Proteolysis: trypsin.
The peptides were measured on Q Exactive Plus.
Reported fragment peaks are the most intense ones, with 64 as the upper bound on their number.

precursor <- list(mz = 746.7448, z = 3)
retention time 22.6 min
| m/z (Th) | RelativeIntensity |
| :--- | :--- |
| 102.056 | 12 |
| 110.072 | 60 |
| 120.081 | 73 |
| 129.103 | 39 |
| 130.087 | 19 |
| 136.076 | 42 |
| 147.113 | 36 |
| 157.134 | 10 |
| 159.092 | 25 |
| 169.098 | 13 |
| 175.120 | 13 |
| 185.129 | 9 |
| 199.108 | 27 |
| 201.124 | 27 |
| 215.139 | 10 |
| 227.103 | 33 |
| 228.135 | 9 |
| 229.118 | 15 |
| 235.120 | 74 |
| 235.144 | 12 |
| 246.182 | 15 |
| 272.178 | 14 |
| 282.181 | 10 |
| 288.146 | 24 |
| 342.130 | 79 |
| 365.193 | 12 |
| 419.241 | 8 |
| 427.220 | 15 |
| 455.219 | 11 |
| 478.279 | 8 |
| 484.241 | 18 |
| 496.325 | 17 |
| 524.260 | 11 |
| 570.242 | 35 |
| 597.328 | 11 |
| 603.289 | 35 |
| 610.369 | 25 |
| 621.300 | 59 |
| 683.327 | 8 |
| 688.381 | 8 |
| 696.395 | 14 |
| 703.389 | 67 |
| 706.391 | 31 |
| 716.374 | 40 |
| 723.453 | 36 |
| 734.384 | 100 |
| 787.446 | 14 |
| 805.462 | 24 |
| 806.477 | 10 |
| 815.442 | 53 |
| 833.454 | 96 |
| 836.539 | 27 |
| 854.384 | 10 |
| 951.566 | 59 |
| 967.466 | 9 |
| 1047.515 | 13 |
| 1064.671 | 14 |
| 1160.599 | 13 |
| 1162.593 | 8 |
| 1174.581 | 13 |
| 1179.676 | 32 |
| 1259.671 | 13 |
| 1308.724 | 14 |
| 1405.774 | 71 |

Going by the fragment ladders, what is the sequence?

The uncharged mass of the precursor at m/z 746.7448 (3+) is 2237.213 Da.

The y ladder begins at 19.018 (water plus a proton) and is read from the C-terminus:
y1 147.113: +128.095 = K
y2 246.182: +99.069 = V
y4 496.325: +250.143 = perhaps H + L/I (order unknown)
y5 610.369: +114.044 = N
y6 723.453: +113.084 = L/I
y7 836.539: +113.086 = L/I
y8 951.566: +115.027 = D
y10 1179.676: +228.110 = perhaps D + L/I, or E + V, or M + P (order unknown)
y11 1308.724: +129.048 = E
y12 1405.774: +97.050 = P
Mass difference, last y ion to MH+: 832.45 = a gap of unknown composition

Starting from a proton (1.007), the b series reads from the N-terminus:
b2 235.120: +234.113 = perhaps A + Y, or F + S, or H + P (order unknown)
b4 419.241: +184.121 = perhaps A + L/I (order unknown)
b6 621.300: +202.059 = perhaps A + M, or D + S (order unknown)
b7 734.384: +113.084 = L/I
b8 833.454: +99.070 = V
b ion 1174.581: +341.127 = a gap of unknown composition

b 1174.581 plus y 1179.676 differs from the neutral mass plus two protons by 115.03 = D
b 1174.581 plus y 951.566 differs from the neutral mass plus two protons by 113.08 = L/I

So far the sequence reads <gap 234.113><gap 184.121><gap 202.059>LVPEDLDLLN<gap 250.143>VK, with masses in place of the unread parts. Leu and Ile weigh the same, so both are written L.

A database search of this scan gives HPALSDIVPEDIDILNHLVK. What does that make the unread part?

Gap 234.113 -> HP (234.112)
Gap 184.121 -> AL (184.121)
Gap 202.059 -> SD (202.059)
Gap 250.143 -> HL (250.143)
The peptide's calculated mass is 2237.206 Da.

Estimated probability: 99%
Assignments:
147.11,y1 +K
246.18,y2 +V
496.33,y4 +HL
610.37,y5 +N
723.45,y6 +L
836.54,y7 +I
951.57,y8 +D
1179.68,y10 +DI
1308.72,y11 +E
1405.77,y12 +P
703.39,y12^2+
235.12,b2 +HP
419.24,b4 +AL
621.30,b6 +SD
734.38,b7 +I
833.45,b8 +V
1174.58,b11 +PED
129.10,y1-18
130.09,y1-17
288.15,b3-18
603.29,b6-18
716.37,b7-18
815.44,b8-18
706.39,a7
805.46,a8
157.13,int AL-28
169.10,int PA
185.13,int AL
199.11,int PE-28
201.12,int LS
227.10,int PE
228.14,int LN
229.12,int DI
282.18,int PAL
342.13,int PED
365.19,int LNH
478.28,int ILNH
484.24,int PALSD
570.24,int PEDID
597.33,int PALSDI
683.33,int PEDIDI
102.06,Imm-E
110.07,Imm-H